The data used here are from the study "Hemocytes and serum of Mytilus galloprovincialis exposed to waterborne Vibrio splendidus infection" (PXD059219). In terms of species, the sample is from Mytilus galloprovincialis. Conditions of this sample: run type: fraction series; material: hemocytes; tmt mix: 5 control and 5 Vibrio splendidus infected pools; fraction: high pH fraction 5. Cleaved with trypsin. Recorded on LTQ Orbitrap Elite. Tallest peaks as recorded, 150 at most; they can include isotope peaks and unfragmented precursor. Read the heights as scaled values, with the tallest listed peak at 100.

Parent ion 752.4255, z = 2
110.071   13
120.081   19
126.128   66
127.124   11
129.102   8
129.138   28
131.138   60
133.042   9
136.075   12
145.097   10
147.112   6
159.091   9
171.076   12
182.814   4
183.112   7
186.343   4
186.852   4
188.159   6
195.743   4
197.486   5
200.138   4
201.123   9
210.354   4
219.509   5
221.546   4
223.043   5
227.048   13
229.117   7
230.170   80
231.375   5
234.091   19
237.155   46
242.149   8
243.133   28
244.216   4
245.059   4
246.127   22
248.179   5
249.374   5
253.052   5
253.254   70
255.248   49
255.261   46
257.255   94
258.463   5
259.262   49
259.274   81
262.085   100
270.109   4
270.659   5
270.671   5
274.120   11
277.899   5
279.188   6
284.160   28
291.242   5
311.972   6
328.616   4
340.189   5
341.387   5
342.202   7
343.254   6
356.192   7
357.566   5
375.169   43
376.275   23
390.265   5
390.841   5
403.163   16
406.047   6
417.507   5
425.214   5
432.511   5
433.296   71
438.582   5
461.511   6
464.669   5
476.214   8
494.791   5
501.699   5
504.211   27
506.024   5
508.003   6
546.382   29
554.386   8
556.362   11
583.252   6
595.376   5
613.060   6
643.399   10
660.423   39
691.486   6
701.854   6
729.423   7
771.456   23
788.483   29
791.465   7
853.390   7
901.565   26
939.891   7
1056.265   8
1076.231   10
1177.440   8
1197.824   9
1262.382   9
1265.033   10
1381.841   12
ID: TC[+57.0215]LEVLQNLGK[+229.1629] (99%)
Modified residues: carbamidomethylation on C2 and a TMT 6/10/11-plex tag on K11 | Precursor error: +2.3 ppm | Bond coverage: 9 of 10 | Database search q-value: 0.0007 | Observed mass: 1502.836 Da | Order not shown by the fragments: T1-C2
Labelled peaks:
m/z 126.13: tag reporter
m/z 127.12: tag reporter
m/z 129.14: tag reporter
m/z 131.14: tag reporter
m/z 133.04: Imm-C(cam)
m/z 230.17: intact tag
m/z 234.09: a2
m/z 262.09: b2
m/z 342.20: internal-LEV
m/z 356.19: internal-LQN
m/z 375.17: b3
m/z 376.28: y1
m/z 403.16: internal-C[+57.0215]LE
m/z 433.30: y2
m/z 476.21: a4
m/z 504.21: b4
m/z 546.38: y3
m/z 643.40: y4-NH3
m/z 660.42: y4
m/z 771.46: y5-NH3
m/z 788.48: y5
m/z 901.57: y6